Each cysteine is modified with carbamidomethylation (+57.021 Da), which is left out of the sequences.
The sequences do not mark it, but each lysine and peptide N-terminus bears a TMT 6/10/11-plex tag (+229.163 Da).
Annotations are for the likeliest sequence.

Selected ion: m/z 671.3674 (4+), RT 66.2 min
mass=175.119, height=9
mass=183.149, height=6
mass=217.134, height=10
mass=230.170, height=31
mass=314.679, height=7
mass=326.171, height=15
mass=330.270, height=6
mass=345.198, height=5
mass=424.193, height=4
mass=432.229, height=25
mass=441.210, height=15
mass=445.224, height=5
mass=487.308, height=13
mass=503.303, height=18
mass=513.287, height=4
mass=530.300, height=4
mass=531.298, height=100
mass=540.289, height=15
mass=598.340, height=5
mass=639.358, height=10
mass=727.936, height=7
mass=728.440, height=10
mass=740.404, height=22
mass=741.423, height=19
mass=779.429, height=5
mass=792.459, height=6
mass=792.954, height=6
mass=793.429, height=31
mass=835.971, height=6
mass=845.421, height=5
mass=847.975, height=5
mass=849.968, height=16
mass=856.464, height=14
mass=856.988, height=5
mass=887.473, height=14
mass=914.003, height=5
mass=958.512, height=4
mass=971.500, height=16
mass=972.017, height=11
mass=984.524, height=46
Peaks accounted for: 175.119 (y1+ +R), 540.289 (y4+ +VHE), 639.358 (y5+ +V), 740.404 (y6+ +T), 887.473 (y7+ +F), 984.524 (y8+ +P), 727.936 (y10++ +KL), 792.459 (y11++ +E), 914.003 (y13++ +DQ), 345.198 (b1+ +D), 432.229 (b2+ +S), 531.298 (b3+ +V), 856.464 (b6+ +PLD), 793.429 (b10++), 849.968 (b11++ +L), 424.193 (y3-NH3+), 847.975 (y12-NH3++), 513.287 (b3-H2O+), 503.303 (a3+), 326.171 (int(PLD)), 487.308 (int(EK)), 230.170 (whole tag), 728.440 (y10++ iso1)
First choice: DSVPLDDQEKLPFTVVHER
Confidence: 0.99
Modified residues: only the fixed ones
Molecular formula: C114[13C]8H194N28[15N]2O37
Theoretical neutral mass: 2681.4430 Da
Cleavages seen: 13 of 18
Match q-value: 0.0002
Organism: Mus musculus
Stretches of unproven order: P4-D6, D7-Q8, V16-E18

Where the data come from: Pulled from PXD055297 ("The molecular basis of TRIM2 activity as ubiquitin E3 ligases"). The study covers Homo sapiens and Mus musculus. Recorded for this sample: method: TMT isobaric labelling, high pH reversed-phase fractionation, nanoLC-MS/MS DDA; fraction: fraction 10. The sample was digested using trypsin. Note that fragmentation was by HCD.